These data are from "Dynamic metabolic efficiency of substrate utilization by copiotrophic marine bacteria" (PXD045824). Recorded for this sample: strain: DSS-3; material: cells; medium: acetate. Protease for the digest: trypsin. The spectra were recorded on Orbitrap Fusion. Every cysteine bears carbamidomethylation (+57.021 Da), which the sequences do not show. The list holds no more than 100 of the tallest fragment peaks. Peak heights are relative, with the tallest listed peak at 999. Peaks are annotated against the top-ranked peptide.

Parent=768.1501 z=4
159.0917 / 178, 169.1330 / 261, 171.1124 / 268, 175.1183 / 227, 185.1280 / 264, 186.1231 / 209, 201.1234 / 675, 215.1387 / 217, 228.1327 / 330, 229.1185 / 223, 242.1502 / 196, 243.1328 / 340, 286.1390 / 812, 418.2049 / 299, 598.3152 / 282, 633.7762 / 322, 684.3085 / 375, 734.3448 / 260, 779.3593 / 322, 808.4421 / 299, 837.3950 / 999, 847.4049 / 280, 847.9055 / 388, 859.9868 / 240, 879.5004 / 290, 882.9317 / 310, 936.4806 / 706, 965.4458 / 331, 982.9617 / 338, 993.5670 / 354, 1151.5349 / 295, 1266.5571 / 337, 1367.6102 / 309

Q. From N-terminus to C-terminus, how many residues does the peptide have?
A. Number of residues: 31.

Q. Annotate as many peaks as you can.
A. 159.0917 is imm W, 171.1124 is b2, 175.1183 is y1, 185.1280 is int(IA), 201.1234 is int(VT), 215.1387 is int(IE-CO), 228.1327 is int(GGI), 229.1185 is int(DI), 242.1502 is int(IQ), 243.1328 is int(IE), 286.1390 is b3, 418.2049 is y4, 598.3152 is b6, 633.7762 is y12++, 684.3085 is y13++, 808.4421 is b8, 837.3950 is y9, 847.4049 is y17++, 847.9055 is y17++ isotope, 879.5004 is b9, 882.9317 is y18++, 965.4458 is y10, 982.9617 is y20++, 1151.5349 is y11, 1266.5571 is y12, 1367.6102 is y13

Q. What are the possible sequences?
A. AVDIQAPIALIEAAGGIVTDWQGGPAHEGGR, confident, 99%